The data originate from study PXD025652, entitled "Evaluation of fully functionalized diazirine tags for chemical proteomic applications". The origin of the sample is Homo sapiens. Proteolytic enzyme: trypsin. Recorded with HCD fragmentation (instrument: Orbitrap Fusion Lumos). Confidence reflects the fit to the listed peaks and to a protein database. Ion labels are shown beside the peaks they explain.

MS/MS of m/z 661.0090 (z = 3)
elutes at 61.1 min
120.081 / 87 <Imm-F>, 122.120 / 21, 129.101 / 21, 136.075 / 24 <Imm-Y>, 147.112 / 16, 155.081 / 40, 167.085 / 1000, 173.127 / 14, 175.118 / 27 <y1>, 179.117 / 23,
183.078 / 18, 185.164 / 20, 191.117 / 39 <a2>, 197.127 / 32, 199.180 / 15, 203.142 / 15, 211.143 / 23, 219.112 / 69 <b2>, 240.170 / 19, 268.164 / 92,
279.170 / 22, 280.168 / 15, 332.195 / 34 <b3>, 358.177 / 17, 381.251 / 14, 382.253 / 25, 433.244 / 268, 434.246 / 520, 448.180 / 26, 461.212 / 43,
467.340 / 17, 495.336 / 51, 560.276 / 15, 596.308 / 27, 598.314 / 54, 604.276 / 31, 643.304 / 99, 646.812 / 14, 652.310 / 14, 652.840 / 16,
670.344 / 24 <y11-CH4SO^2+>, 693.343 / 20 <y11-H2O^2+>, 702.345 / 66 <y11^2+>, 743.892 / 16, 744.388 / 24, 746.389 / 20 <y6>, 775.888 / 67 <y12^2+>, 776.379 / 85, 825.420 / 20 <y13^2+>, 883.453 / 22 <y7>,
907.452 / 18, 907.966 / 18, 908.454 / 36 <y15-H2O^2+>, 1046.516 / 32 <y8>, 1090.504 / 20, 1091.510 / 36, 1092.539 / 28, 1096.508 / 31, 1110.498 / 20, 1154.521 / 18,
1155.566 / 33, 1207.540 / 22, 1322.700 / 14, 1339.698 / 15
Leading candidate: FALVFPLM[+15.9949]YHTWNGIR - confident, 99%
PTMs: oxidation on M8 | Calculated monoisotopic mass: 1980.0080 Da | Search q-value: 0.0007 | Protein match: Succinate dehydrogenase cytochrome b560 subunit, mitochondrial (SDHC, Q99643) | Residues: 118-133 | Measured neutral mass: 1980.005 Da